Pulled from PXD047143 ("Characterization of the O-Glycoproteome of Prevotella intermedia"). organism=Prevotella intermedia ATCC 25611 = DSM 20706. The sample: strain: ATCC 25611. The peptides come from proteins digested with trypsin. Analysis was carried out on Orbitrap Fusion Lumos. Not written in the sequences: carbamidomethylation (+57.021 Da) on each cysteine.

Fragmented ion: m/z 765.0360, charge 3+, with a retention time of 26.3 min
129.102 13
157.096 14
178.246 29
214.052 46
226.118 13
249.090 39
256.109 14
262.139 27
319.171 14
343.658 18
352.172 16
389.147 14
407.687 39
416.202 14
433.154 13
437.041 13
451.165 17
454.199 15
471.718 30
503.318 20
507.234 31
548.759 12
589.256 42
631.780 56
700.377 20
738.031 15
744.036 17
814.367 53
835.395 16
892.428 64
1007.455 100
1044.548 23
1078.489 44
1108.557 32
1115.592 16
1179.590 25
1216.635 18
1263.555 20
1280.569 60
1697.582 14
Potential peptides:
1. SERDTPQQATATDM[Oxidation]EILKDK - 90%
PTMs: oxidation on M14
Theoretical neutral mass: 2292.0904 Da
Annotation: [(262.139, "y2"), (503.318, "y4"), (1108.557, "y9"), (1179.590, "y10"), (589.256, "b5"), (343.658, "b6++"), (814.367, "b7"), (407.687, "b7++"), (471.718, "b8++"), (507.234, "b9++"), (129.102, "y1-H2O"), (1044.548, "y9-CH4SO"), (1115.592, "y10-CH4SO"), (1216.635, "y11-CH4SO"), (548.759, "b10-H2O++")]